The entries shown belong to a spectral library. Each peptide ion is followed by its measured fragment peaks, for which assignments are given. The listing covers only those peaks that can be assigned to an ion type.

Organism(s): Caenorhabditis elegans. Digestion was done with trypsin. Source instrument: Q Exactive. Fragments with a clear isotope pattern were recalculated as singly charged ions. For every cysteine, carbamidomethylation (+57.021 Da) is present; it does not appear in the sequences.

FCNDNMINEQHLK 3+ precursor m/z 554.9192
147.113 19 (y1)
202.083 4 (ND-28 internal)
223.154 5 (HL-28 internal)
230.077 19 (ND internal)
251.151 9 (HL internal)
260.196 6 (y2)
308.105 10 (b2)
344.118 5 (NDN internal)
397.254 23 (y3)
537.173 9 (b4)
634.192 11 (b5-17)
651.217 35 (b5)
654.357 10 (y5)
751.377 11 (y6-17)
768.400 100 (y6)
782.253 8 (b6)
881.482 41 (y7)
Reliability: firm, 99%

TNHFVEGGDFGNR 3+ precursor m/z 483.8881
158.092 8 (y1-17)
175.119 22 (y1)
216.097 5 (b2)
230.077 7 (GGD internal)
244.092 39 (EGG internal)
247.129 15 (y4^2+)
335.145 6 (b3-18)
346.183 100 (y3)
353.157 42 (b3)
472.227 8 (a4)
493.251 76 (y4)
500.223 30 (b4)
571.298 28 (a5)
582.264 4 (b5-17)
599.293 22 (b5)
608.274 16 (y5)
665.300 6 (y6)
722.318 43 (y7)
728.341 3 (b6)
833.344 6 (y8-18)
851.361 7 (y8)
Reliability: firm, 99%

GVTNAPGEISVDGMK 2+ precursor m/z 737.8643
147.112 4 (y1)
157.097 8 (b2)
186.087 3 (NA internal)
198.087 2 (TN-18 internal)
216.098 18 (TN internal)
240.133 3 (b3-18)
258.145 4 (b3)
284.123 5 (PGE internal)
287.134 8 (TNA internal)
335.174 7 (y3)
354.176 3 (b4-18)
355.160 3 (b4-17)
397.211 4 (PGEI internal)
415.228 3 (a5)
425.213 3 (b5-18)
426.196 9 (b5-17)
443.224 11 (b5)
450.200 6 (y4)
549.272 3 (y5)
636.302 14 (y6)
749.383 8 (y7)
878.434 1 (y8)
935.450 10 (y9)
1014.496 3 (y10-18)
1032.501 100 (y10)
1103.542 7 (y11)
1217.584 2 (y12)
Reliability: firm, 99%

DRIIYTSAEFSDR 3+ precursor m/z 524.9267
175.119 100 (y1)
272.136 12 (b2)
273.120 7 (y2-17)
377.178 67 (y3)
498.301 61 (b4)
633.373 18 (a5)
653.290 95 (y5)
661.368 42 (b5)
724.333 27 (y6)
744.406 14 (b6-18)
811.359 19 (y7)
849.442 10 (b7)
Reliability: firm, 99%